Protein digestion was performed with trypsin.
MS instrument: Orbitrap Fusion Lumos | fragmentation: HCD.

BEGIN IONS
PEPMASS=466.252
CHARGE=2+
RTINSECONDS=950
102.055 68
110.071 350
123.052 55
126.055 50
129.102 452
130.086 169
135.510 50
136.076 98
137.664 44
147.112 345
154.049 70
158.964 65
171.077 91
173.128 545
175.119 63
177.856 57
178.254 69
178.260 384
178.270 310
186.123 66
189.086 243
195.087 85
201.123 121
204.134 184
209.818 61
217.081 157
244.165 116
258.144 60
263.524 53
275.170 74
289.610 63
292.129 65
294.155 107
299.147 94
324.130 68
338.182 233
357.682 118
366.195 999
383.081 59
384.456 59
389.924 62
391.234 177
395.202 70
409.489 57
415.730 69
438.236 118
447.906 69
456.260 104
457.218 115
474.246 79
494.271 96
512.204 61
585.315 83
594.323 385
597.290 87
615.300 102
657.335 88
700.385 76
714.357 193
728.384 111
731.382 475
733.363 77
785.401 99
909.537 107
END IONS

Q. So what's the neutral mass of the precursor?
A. It is 930.489 Da, since (m/z − 1.00728) × 2 gives that value.

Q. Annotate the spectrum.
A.
147.112  y1 +K
275.170  y2 +Q
438.236  y3 +Y
594.323  y5 +GV
731.382  y6 +H
366.195  y6++
415.730  y7++ +V
201.123  b2 +TV
338.182  b3 +H
395.202  b4 +G
494.271  b5 +V
657.335  b6 +Y
129.102  y1-H2O
130.086  y1-NH3
258.144  y2-NH3
714.357  y6-NH3
357.682  y6-NH3++
173.128  a2
195.087  HG internal
292.129  YQ internal
294.155  VHG internal
457.218  HGVY internal
110.071  H immonium
136.076  Y immonium

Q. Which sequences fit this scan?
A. TVHGVYQK
Confidence: secure